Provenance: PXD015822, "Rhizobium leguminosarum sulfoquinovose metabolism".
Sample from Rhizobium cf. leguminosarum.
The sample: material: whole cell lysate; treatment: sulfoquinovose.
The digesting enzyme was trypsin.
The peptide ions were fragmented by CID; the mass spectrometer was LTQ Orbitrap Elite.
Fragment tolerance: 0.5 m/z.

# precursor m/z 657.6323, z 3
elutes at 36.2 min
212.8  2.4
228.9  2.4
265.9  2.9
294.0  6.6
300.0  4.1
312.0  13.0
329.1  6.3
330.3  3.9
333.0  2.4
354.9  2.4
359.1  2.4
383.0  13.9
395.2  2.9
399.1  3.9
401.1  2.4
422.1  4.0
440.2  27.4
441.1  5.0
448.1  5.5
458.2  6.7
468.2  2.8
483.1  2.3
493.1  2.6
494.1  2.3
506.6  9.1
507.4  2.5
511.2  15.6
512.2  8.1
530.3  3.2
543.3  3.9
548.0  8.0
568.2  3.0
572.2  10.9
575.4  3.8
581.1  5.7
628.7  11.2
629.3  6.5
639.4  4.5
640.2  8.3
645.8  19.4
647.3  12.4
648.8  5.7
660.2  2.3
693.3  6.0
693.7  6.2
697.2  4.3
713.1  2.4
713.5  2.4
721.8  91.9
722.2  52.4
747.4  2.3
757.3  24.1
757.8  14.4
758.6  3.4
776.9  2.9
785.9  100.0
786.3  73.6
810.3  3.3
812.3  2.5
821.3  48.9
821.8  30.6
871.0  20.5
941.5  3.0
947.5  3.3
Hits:
1. ETVAGAGELMHQSPDDASR [0.99]
Elemental formula: C79H127N25O32S
Precursor mass error: -2.5 ppm
Bond coverage: 12 of 18
Measured neutral mass: 1969.875 Da
Peak identities: 448.1 = y4, 660.2 = y6, 747.4 = y7, 506.6 = y9²⁺, 572.2 = y10²⁺, 628.7 = y11²⁺, 693.3 = y12²⁺, 721.8 = y13²⁺, 757.3 = y14²⁺, 785.9 = y15²⁺, 821.3 = y16²⁺, 548.0 = y16³⁺, 871.0 = y17²⁺, 401.1 = b4, 458.2 = b5, 440.2 = b5-H2O, 511.2 = b6-H2O, 568.2 = b7-H2O, 647.3 = b13-H2O²⁺, 441.1 = b5-H2O+i